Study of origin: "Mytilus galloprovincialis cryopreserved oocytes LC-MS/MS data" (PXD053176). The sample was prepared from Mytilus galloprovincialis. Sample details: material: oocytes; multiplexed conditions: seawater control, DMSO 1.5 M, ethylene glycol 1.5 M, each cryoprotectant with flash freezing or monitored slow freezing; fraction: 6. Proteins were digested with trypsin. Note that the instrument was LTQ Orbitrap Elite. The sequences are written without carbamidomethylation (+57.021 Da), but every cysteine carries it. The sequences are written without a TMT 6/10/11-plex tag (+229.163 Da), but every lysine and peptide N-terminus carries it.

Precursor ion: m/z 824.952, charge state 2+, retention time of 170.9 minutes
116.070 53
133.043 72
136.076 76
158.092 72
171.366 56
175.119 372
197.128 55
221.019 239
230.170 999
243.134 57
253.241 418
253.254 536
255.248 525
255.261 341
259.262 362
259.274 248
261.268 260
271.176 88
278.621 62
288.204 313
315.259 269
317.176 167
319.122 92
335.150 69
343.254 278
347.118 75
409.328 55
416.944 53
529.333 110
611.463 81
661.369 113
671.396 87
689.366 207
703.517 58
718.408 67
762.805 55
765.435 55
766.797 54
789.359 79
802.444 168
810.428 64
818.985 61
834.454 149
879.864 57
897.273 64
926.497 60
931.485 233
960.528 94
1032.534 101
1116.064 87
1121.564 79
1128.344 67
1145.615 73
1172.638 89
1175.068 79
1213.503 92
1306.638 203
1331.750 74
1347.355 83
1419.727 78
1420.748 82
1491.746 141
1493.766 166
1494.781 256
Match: LWCLETLSELR [0.99]
Theoretical neutral mass: 1647.8857 Da | Intensity explained: 39% | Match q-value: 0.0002 | Source protein: Uncharacterized protein (MGAL_10B078246, A0A8B6HCY5) | Species: Mytilus galloprovincialis | Neutral mass: 1647.889 Da | Residues the ladder does not order: S8-E9
Assignments: 133.043 Imm-C(cam), 158.092 y1-NH3, 175.119 y1, 230.170 whole tag, 271.176 y2-NH3, 288.204 y2, 315.259 a1, 343.254 b1, 529.333 b2, 661.369 a3, 689.366 b3, 718.408 y6, 802.444 b4, 931.485 b5, 960.528 y8, 1032.534 b6, 1145.615 b7, 1306.638 y10